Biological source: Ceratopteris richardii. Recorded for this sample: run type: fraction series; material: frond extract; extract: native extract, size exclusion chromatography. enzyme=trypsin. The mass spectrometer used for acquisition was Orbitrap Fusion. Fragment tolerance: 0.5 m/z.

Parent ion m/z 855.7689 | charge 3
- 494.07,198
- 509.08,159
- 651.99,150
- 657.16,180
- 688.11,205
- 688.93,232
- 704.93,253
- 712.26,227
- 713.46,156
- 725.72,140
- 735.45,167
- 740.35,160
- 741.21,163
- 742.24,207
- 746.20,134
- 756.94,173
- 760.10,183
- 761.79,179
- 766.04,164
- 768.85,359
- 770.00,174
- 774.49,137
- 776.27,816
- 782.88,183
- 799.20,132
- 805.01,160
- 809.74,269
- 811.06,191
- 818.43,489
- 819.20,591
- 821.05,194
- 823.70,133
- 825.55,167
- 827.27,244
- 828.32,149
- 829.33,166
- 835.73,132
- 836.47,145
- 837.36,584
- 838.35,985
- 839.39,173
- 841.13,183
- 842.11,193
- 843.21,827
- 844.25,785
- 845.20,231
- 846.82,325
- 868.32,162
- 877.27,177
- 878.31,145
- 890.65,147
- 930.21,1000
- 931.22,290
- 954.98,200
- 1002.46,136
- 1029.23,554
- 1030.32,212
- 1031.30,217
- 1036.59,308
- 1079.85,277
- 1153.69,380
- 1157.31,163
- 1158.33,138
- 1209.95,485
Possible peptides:
1. LLHDTSPLPISAYQVSGEYSM[+15.9949]IK [0.99]
Precursor error: +0.6 ppm
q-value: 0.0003
Protein match: Delta-aminolevulinic acid dehydratase (KP509_20G017900, A0A8T2SFD0)
Organism: Ceratopteris richardii
Order not fixed by the main ion series: L1-L8, P9-Y13
Labelled peaks:
- 494.07,198 <y_4+>
- 509.08,159 <?>
- 651.99,150 <?>
- 657.16,180 <y_5+>
- 688.11,205 <?>
- 688.93,232 <?>
- 704.93,253 <b_13++>
- 712.26,227 <?>
- 713.46,156 <?>
- 725.72,140 <?>
- 735.45,167 <?>
- 740.35,160 <?>
- 741.21,163 <?>
- 742.24,207 <?>
- 746.20,134 <b_7-H2O+>
- 756.94,173 <?>
- 760.10,183 <?>
- 761.79,179 <?>
- 766.04,164 <?>
- 768.85,359 <b_14++>
- 770.00,174 <?>
- 774.49,137 <?>
- 776.27,816 <?>
- 782.88,183 <?>
- 799.20,132 <?>
- 805.01,160 <?>
- 809.74,269 <?>
- 811.06,191 <?>
- 818.43,489 <b_15++>
- 819.20,591 <?>
- 821.05,194 <?>
- 823.70,133 <?>
- 825.55,167 <?>
- 827.27,244 <?>
- 828.32,149 <?>
- 829.33,166 <?>
- 835.73,132 <?>
- 836.47,145 <?>
- 837.36,584 <?>
- 838.35,985 <?>
- 839.39,173 <?>
- 841.13,183 <?>
- 842.11,193 <?>
- 843.21,827 <y_7+>
- 844.25,785 <?>
- 845.20,231 <?>
- 846.82,325 <?>
- 868.32,162 <?>
- 877.27,177 <b_8+>
- 878.31,145 <?>
- 890.65,147 <b_17++>
- 930.21,1000 <y_8+>
- 931.22,290 <y_8+ isotope>
- 954.98,200 <b_18++>
- 1002.46,136 <?>
- 1029.23,554 <y_9+>
- 1030.32,212 <y_9+ isotope>
- 1031.30,217 <?>
- 1036.59,308 <b_19++>
- 1079.85,277 <b_20++>
- 1153.69,380 <b_21++>
- 1157.31,163 <y_10+>
- 1158.33,138 <y_10+ isotope>
- 1209.95,485 <b_22++>